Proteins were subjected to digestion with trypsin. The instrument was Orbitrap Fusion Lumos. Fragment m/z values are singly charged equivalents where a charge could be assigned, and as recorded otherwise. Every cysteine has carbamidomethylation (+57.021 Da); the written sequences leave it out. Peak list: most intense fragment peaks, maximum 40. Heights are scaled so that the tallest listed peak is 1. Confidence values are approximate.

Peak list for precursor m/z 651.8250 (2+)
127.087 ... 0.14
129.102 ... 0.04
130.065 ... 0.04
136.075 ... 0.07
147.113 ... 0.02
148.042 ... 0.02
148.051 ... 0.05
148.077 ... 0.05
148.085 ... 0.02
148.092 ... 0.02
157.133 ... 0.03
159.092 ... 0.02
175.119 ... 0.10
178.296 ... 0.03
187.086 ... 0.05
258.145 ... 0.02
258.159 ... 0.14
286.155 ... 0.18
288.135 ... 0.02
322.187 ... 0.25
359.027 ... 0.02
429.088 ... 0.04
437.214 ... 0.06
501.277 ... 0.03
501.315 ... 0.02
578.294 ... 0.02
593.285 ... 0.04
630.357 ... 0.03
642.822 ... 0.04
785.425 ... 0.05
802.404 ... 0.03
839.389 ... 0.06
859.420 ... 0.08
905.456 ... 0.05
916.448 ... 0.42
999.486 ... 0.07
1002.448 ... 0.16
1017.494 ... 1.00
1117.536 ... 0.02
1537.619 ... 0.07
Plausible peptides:
#1 VWTGGGDEAALAR (99%)
Molecular formula: C56H87N17O19
Mass error: -0.7 ppm
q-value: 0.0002
Neutral mass: 1301.635 Da
Order not fixed by the main ion series: V1-W2, G6-D7, A9-A12
Annotation: y11 (1017.49) | y10 (916.45) | b2 (286.16) | a2 (258.16) | y1 (175.12) | y9 (859.42) | y11-H2O (999.49) | precursor-H2O^2+ (642.82) | y12-H2O^2+ (593.29) | y6 (630.36) | y8 (802.40) | imm(W) (159.09) | y5 (501.32) | WT internal (288.14)